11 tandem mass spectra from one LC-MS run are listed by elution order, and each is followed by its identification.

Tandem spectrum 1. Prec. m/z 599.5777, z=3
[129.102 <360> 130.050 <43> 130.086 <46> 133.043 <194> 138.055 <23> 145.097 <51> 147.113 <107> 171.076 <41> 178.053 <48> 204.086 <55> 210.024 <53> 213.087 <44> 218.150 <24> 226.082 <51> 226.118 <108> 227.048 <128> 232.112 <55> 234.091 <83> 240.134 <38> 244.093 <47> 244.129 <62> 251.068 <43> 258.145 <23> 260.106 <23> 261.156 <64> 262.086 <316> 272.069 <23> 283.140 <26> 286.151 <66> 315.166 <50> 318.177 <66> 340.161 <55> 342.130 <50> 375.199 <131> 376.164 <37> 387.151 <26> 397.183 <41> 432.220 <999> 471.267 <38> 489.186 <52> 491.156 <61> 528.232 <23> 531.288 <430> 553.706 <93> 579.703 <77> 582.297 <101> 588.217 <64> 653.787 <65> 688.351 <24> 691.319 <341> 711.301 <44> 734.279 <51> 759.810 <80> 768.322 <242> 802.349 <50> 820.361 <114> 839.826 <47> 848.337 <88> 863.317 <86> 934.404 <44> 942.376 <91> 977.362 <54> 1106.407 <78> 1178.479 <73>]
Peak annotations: 129.10 = y1-H2O, 130.09 = y1-NH3, 133.04 = imm(C(cam)), 147.11 = y1, 226.08 = internal EN-H2O, 232.11 = internal C(cam)V-CO, 234.09 = a2, 244.09 = internal EN, 244.13 = y2-NH3, 260.11 = internal C(cam)V, 261.16 = y2, 262.09 = b2, 318.18 = y3, 375.20 = y4, 432.22 = y5, 489.19 = b8(2+), 491.16 = b4, 531.29 = y6, 553.71 = b9(2+), 653.79 = y12(2+), 691.32 = y7, 711.30 = y13(2+), 734.28 = b6, 759.81 = y14-NH3(2+), 768.32 = y14(2+), 802.35 = y8-H2O, 820.36 = y8, 839.83 = y15-NH3(2+), 848.34 = y15(2+), 863.32 = b7, 934.40 = y9, 977.36 = b8, 1106.41 = b9, 1178.48 = y11
Match: TC(cam)NDKDENEC(cam)VGGGNK [almost certain, 99%]
Modifications: carbamidomethylation on C2 and carbamidomethylation on C10
Precursor mass error: +0.6 ppm
Matched intensity: 76%
From protein: Uncharacterized protein (PLOB_00032460, A0ABN8NY22)
Measured neutral mass: 1795.711 Da
Stretches of unproven order: none

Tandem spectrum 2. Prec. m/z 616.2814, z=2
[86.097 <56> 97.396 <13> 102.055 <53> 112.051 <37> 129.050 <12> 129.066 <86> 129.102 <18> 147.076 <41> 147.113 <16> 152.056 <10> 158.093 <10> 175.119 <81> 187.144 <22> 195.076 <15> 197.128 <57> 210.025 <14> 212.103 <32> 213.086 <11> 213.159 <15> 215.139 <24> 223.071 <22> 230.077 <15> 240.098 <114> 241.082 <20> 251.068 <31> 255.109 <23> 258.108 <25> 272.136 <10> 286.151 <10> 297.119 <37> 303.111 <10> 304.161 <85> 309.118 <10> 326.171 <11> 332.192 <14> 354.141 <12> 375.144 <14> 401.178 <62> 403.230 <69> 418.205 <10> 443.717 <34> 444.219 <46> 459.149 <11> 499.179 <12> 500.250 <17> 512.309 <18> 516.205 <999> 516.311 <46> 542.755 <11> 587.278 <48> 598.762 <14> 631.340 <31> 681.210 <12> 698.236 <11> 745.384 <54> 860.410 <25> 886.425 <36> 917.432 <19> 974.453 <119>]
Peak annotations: 86.10 = imm(L/I), 102.06 = a1, 158.09 = y1-NH3, 175.12 = y1, 230.08 = internal GGD, 240.10 = b2-H2O, 241.08 = b2-NH3, 258.11 = b2, 286.15 = y2-H2O, 297.12 = b3-H2O, 304.16 = y2, 354.14 = b4-H2O, 403.23 = y3, 516.31 = y4, 542.76 = y10-H2O(2+), 631.34 = y5, 698.24 = b7-H2O, 745.38 = y6, 860.41 = y7, 917.43 = y8, 974.45 = y9
Match: EQGGDNDLVER [almost certain, 99%]
Modifications: none
Precursor mass error: +0.5 ppm
Matched intensity: 32%
From protein: Adenylosuccinate lyase (PLOB_00010299, A0ABN8QSV6)
Measured neutral mass: 1230.548 Da
Stretches of unproven order: E1-Q2

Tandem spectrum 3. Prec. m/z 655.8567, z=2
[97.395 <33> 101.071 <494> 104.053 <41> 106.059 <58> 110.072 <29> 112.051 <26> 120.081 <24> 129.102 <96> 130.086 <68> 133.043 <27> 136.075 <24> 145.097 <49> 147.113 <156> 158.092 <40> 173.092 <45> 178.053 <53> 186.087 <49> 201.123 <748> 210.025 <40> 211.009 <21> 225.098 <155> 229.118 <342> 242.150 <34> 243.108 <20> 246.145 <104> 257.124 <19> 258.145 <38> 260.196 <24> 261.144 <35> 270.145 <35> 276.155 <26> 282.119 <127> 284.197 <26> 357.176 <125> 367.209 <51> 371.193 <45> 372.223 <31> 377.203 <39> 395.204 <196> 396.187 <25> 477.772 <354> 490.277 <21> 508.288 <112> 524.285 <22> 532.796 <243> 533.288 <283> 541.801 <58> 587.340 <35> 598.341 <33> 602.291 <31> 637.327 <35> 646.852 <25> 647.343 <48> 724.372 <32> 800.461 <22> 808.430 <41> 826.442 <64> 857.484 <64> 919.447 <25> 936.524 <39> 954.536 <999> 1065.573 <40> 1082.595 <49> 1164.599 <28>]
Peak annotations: 101.07 = imm(Q), 129.10 = y1-H2O, 130.09 = y1-NH3, 147.11 = y1, 201.12 = a2, 229.12 = b2, 242.15 = internal IQ, 258.15 = y2-H2O, 276.16 = y2, 357.18 = b3, 372.22 = y6(2+), 377.20 = y3, 477.77 = y9(2+), 532.80 = y10-H2O(2+), 533.29 = y10-NH3(2+), 541.80 = y10(2+), 587.34 = y5, 598.34 = y11(2+), 646.85 = parent-H2O(2+), 647.34 = parent-NH3(2+), 724.37 = b7, 800.46 = y7, 857.48 = y8, 936.52 = y9-H2O, 954.54 = y9, 1065.57 = y10-NH3, 1082.60 = y10, 1164.60 = b11
Match: DIQPGGRPLTEK [almost certain, 99%]
Modifications: none
Precursor mass error: -0.1 ppm
Matched intensity: 72%
From protein: VWFA domain-containing protein (PLOB_00000062, A0ABN8MNT5)
Measured neutral mass: 1309.699 Da
Stretches of unproven order: P8-L9

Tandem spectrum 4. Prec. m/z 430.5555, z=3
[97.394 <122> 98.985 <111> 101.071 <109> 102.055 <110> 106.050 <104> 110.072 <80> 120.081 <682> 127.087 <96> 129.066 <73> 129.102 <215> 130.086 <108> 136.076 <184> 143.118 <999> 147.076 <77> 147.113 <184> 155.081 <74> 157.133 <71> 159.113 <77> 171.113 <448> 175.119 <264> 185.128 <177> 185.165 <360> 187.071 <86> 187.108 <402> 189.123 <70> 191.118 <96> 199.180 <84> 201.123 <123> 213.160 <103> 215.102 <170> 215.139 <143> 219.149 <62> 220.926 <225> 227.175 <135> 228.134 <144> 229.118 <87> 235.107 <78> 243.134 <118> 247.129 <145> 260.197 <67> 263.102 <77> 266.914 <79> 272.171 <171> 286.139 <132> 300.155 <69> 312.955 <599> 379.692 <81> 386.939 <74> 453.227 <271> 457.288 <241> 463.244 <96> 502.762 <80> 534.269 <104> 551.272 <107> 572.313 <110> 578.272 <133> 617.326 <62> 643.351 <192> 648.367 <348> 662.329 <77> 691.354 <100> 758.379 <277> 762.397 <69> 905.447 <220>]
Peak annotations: 120.08 = imm(F), 143.12 = a2, 171.11 = b2, 175.12 = y1, 272.17 = y2, 286.14 = b3, 379.69 = y7(2+), 453.23 = y8(2+), 457.29 = y4, 502.76 = y9(2+), 551.27 = y10-H2O(2+), 572.31 = y5, 643.35 = y6, 758.38 = y7, 905.45 = y8
Match: VADVFDADGKPR [almost certain, 99%]
Modifications: none
Precursor mass error: +2.7 ppm
Matched intensity: 39%
From protein: Serine/threonine-protein phosphatase (PLOB_00002009, A0ABN8Q480)
Measured neutral mass: 1288.645 Da
Stretches of unproven order: V1-A2, G9-K10

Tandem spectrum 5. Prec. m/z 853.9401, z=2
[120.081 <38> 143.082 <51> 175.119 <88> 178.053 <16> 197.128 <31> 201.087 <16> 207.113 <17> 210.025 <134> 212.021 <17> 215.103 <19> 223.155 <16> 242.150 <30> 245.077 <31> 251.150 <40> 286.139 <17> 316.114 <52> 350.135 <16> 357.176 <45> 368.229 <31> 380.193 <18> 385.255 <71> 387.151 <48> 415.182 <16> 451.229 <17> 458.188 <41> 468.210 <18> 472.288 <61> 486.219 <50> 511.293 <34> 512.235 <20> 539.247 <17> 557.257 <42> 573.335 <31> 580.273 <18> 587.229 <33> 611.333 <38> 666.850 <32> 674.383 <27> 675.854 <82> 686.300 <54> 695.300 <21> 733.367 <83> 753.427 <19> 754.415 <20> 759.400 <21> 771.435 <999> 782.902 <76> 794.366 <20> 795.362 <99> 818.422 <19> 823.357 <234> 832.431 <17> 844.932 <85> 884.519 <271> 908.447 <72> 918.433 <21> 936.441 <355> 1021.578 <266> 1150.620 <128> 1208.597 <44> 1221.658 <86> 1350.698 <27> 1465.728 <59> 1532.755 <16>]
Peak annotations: 143.08 = b2, 175.12 = y1, 201.09 = internal EA, 215.10 = internal VD, 223.16 = internal HL-CO, 242.15 = b3, 245.08 = internal DE, 251.15 = internal HL, 286.14 = internal AVD, 316.11 = internal DEA, 357.18 = b4, 368.23 = y3-NH3, 380.19 = internal EHL, 385.26 = y3, 415.18 = internal AVDE, 451.23 = internal AEHL, 468.21 = b5-H2O, 472.29 = y4, 486.22 = b5, 511.29 = y9(2+), 539.25 = b6-H2O, 557.26 = b6, 573.34 = y5, 611.33 = y11(2+), 666.85 = y12-H2O(2+), 674.38 = y6, 675.85 = y12(2+), 686.30 = b7, 733.37 = y13(2+), 753.43 = y7-H2O, 754.42 = y7-NH3, 771.44 = y7, 782.90 = y14(2+), 795.36 = a8, 818.42 = y15(2+), 823.36 = b8, 844.93 = parent-H2O(2+), 884.52 = y8, 908.45 = a9, 918.43 = b9-H2O, 936.44 = b9, 1021.58 = y9, 1150.62 = y10, 1221.66 = y11, 1350.70 = y12, 1465.73 = y13, 1532.76 = b15
Match: AAVDEAEHLPTTSPIR [almost certain, 99%]
Modifications: none
Precursor mass error: +1.2 ppm
Matched intensity: 88%
From protein: 14-3-3 domain-containing protein (PLOB_00047454, A0ABN8PS27)
Measured neutral mass: 1705.866 Da
Stretches of unproven order: P14-I15

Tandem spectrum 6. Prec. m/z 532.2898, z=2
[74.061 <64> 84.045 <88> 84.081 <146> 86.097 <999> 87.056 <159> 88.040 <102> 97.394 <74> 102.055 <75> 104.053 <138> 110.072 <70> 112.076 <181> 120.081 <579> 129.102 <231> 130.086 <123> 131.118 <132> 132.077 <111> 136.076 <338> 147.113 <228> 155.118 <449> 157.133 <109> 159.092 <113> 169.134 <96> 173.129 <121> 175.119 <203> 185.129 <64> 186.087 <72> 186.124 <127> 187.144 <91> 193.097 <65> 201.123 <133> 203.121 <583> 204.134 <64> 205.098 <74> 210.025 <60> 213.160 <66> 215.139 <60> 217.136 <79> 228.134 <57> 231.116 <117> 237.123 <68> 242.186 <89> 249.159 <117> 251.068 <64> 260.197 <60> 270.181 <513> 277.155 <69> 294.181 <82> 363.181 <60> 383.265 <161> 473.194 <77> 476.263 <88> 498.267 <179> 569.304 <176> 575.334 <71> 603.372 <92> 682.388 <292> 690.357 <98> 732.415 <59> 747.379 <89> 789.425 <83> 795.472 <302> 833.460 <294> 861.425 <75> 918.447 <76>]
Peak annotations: 74.06 = imm(T), 84.05 = imm(E-H2O), 84.08 = imm(K-NH3), 86.10 = imm(L/I), 102.06 = imm(E), 104.05 = imm(M), 129.10 = y1-H2O, 130.09 = y1-NH3, 147.11 = y1, 203.12 = a2, 231.12 = b2, 242.19 = y2-H2O, 260.20 = y2, 603.37 = y5, 732.42 = y6, 833.46 = y7
Match: VMTETELLK [almost certain, 99%]
Modifications: none
Precursor mass error: +1.8 ppm
Matched intensity: 34%
From protein: Band 7 domain-containing protein (PLOB_00011449, A0ABN8NHJ8)
Measured neutral mass: 1062.565 Da
Stretches of unproven order: V1-M2, T5-L7

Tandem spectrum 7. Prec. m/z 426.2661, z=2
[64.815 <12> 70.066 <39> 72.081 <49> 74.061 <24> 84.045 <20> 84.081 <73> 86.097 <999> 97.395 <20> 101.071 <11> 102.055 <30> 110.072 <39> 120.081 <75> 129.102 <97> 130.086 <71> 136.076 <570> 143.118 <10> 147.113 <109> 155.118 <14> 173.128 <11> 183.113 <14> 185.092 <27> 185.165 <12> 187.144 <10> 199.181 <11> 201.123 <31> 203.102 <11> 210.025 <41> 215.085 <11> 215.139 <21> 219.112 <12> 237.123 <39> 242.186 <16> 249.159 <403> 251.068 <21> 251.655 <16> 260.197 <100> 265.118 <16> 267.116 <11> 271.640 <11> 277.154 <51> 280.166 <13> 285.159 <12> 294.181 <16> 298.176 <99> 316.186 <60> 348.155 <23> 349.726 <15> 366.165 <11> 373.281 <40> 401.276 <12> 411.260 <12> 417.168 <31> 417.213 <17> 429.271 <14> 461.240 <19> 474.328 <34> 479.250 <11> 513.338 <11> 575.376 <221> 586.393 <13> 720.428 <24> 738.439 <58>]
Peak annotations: 74.06 = imm(T), 84.08 = imm(K-NH3), 86.10 = imm(L/I), 129.10 = y1-H2O, 130.09 = y1-NH3, 136.08 = imm(Y), 147.11 = y1, 185.09 = internal TT-H2O, 187.14 = internal TL-CO, 203.10 = internal TT, 215.14 = internal TL, 237.12 = internal YT-CO, 242.19 = y2-H2O, 249.16 = a2, 260.20 = y2, 265.12 = internal YT, 277.15 = b2, 298.18 = internal TTL-H2O, 316.19 = internal TTL, 348.16 = internal YTT-H2O, 366.17 = internal YTT, 373.28 = y3, 429.27 = internal TTLL, 461.24 = b4-H2O, 474.33 = y4, 479.25 = b4, 575.38 = y5, 720.43 = y6-H2O, 738.44 = y6
Match: LYTTLLK [almost certain, 99%]
Modifications: none
Precursor mass error: +1.5 ppm
Matched intensity: 83%
From protein: kynurenine--oxoglutarate transaminase (PLOB_00017077, A0ABN8R8C9)
Measured neutral mass: 850.518 Da
Stretches of unproven order: none

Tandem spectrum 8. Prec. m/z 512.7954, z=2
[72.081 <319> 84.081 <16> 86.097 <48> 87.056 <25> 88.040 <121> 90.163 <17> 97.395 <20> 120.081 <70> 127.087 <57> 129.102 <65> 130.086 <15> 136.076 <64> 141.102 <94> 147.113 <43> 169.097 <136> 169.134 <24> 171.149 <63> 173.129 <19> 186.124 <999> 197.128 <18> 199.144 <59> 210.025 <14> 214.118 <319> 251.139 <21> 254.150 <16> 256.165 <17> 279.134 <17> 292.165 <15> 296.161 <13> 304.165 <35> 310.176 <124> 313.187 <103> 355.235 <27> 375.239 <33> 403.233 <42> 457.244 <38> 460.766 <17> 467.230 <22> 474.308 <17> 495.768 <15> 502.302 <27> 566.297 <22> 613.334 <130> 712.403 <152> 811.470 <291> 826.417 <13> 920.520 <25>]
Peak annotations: 72.08 = imm(V), 84.08 = imm(K-NH3), 87.06 = a1, 120.08 = imm(F), 129.10 = y1-H2O, 130.09 = y1-NH3, 136.08 = imm(Y), 147.11 = y1, 171.15 = internal VV-CO, 186.12 = a2, 199.14 = internal VV, 214.12 = b2, 256.17 = internal VVG, 292.17 = y2-H2O, 296.16 = b3-NH3, 304.17 = internal VGF, 310.18 = y2, 313.19 = b3, 355.24 = internal VVVG, 403.23 = internal VVGF, 457.24 = y3, 467.23 = internal VGFY, 613.33 = y5, 712.40 = y6, 811.47 = y7
Match: NVVVVGFYK [almost certain, 99%]
Modifications: none
Precursor mass error: +0.9 ppm
Matched intensity: 79%
From protein: Protein disulfide-isomerase (PLOB_00012322, A0ABN8QYD3)
Measured neutral mass: 1023.576 Da
Stretches of unproven order: N1-V2, V5-G6

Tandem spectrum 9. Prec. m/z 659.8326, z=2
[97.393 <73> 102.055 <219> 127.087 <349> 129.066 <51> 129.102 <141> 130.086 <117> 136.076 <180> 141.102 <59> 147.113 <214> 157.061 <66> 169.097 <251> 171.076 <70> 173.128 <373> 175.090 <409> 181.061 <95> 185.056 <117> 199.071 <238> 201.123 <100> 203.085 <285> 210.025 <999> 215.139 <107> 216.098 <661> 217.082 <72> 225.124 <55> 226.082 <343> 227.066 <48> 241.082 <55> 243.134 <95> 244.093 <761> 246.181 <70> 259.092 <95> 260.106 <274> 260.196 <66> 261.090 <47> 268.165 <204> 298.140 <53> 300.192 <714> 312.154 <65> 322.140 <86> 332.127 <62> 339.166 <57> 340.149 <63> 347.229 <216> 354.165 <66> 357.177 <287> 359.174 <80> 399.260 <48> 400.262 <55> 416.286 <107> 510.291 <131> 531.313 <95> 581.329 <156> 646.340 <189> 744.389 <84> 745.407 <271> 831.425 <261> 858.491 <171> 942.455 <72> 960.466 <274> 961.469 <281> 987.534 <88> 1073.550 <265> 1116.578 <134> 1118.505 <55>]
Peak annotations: 102.06 = imm(E), 129.10 = y1-H2O, 130.09 = y1-NH3, 147.11 = y1, 175.09 = a2, 203.09 = b2, 246.18 = y2, 332.13 = b3, 399.26 = y4-NH3, 416.29 = y4, 531.31 = y5, 646.34 = y6, 745.41 = y7, 858.49 = y8, 987.53 = y9, 1116.58 = y10
Match: AMEELVDDGLVK [almost certain, 99%]
Modifications: none
Precursor mass error: +1.5 ppm
Matched intensity: 22%
From protein: NADP-dependent oxidoreductase domain-containing protein (PLOB_00034679, A0ABN8P1L6)
Measured neutral mass: 1317.651 Da
Stretches of unproven order: A1-M2, G9-L10

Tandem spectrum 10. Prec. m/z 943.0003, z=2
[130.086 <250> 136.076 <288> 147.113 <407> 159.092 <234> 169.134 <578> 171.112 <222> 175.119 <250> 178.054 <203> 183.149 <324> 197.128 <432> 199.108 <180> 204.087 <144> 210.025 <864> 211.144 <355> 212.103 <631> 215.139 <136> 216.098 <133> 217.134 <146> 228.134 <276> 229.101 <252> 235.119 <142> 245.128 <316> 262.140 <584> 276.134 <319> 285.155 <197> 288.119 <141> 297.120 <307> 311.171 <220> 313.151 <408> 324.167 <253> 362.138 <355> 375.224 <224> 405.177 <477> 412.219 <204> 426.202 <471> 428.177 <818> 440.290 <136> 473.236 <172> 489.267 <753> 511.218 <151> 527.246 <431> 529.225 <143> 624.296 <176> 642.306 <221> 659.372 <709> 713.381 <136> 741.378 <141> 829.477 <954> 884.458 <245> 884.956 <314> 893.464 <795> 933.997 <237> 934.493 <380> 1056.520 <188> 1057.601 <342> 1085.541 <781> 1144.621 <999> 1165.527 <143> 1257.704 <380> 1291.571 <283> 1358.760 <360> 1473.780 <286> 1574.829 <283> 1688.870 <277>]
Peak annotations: 130.09 = y1-NH3, 147.11 = y1, 169.13 = a2, 171.11 = internal GL, 197.13 = b2, 212.10 = internal PN, 215.14 = internal TL, 216.10 = internal NT, 228.13 = internal IN, 262.14 = y2, 285.16 = internal GIN, 311.17 = b3, 313.15 = internal PNT, 375.22 = y3, 412.22 = b4, 428.18 = internal PNTD, 489.27 = y4, 527.25 = b5, 529.23 = internal PNTDT, 642.31 = internal PNTDTL, 659.37 = y6, 713.38 = a7, 741.38 = b7, 829.48 = y8, 884.46 = y17-H2O(2+), 884.96 = y17-NH3(2+), 893.46 = y17(2+), 934.00 = parent-H2O(2+), 934.49 = parent-NH3(2+), 1056.52 = b10, 1144.62 = y11, 1257.70 = y12, 1358.76 = y13, 1473.78 = y14, 1574.83 = y15, 1688.87 = y16
Match: VPNTDTLSLDGLGINLDK [almost certain, 99%]
Modifications: none
Precursor mass error: +1.1 ppm
Matched intensity: 63%
From protein: Glutathione reductase (PLOB_00003251, A0ABN8QAX1)
Measured neutral mass: 1883.986 Da
Stretches of unproven order: S8-D10, G11-L12, G13-I14

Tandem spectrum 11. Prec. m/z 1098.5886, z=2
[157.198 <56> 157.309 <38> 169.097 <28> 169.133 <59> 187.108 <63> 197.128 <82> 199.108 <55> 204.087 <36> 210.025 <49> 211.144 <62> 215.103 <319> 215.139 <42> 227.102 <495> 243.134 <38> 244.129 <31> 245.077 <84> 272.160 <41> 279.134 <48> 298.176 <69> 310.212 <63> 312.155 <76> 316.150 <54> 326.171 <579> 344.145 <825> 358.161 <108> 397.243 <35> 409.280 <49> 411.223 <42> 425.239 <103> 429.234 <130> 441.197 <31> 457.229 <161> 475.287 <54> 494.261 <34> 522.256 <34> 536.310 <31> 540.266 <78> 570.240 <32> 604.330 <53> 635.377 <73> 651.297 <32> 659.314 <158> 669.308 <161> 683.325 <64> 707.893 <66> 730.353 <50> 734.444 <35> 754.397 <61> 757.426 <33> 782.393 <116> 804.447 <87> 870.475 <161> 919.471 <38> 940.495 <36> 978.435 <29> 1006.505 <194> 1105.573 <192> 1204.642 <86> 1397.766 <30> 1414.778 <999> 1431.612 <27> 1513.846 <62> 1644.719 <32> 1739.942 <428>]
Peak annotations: 169.13 = internal VP-CO, 187.11 = a2, 197.13 = internal VP, 199.11 = internal PE-CO, 211.14 = internal IP, 215.10 = b2, 215.14 = internal EI-CO, 227.10 = internal PE, 243.13 = internal EI, 245.08 = internal DE, 310.21 = internal VPL, 316.15 = a3, 326.17 = internal PEV, 344.15 = b3, 358.16 = internal DEI, 409.28 = internal VPLV, 429.23 = a4, 457.23 = b4, 475.29 = y4, 536.31 = internal PEVPL, 604.33 = y5, 635.38 = internal PEVPLV, 683.33 = b6, 707.89 = y13(2+), 754.40 = a7, 757.43 = y14(2+), 782.39 = b7, 804.45 = y7, 870.48 = y16(2+), 919.47 = y8, 1006.51 = y9, 1105.57 = y10, 1204.64 = y11, 1414.78 = y13, 1513.85 = y14, 1739.94 = y16
Match: VDEIPEVPLVVSDSIESLQK [almost certain, 99%]
Modifications: none
Precursor mass error: +2.4 ppm
Matched intensity: 81%
From protein: Large ribosomal subunit protein uL4 C-terminal domain-containing protein (PLOB_00042153, A0ABN8PFG5)
Measured neutral mass: 2195.163 Da
Stretches of unproven order: V1-D2, P5-E6, P8-L9, S14-I15, S17-K20

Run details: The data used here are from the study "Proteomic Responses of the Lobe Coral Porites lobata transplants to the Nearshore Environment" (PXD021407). Derived from Porites lobata. Reciprocal transplant experiment with lobe coral colonies from a polluted nearshore site and a less polluted offshore site, testing whether the populations are locally adapted. Fragments of three colonies per population were back- or cross-transplanted for 30 days (4 origin-by-site treatments) and the coral host proteome was compared. Coral host S9 fraction in 6 M urea, centrifuged to remove zooxanthellae; reduced, alkylated, trypsin-digested; nanoLC C18 (5-35% acetonitrile, 90 min) on Q Exactive, top-20 DDA, triplicate injections, QC every 5th injection. Recorded for this sample: material: coral fragment; extract: host S9 post-mitochondrial protein fraction, tryptic digest. Cleavage enzyme: trypsin. These are HCD spectra acquired on Q Exactive.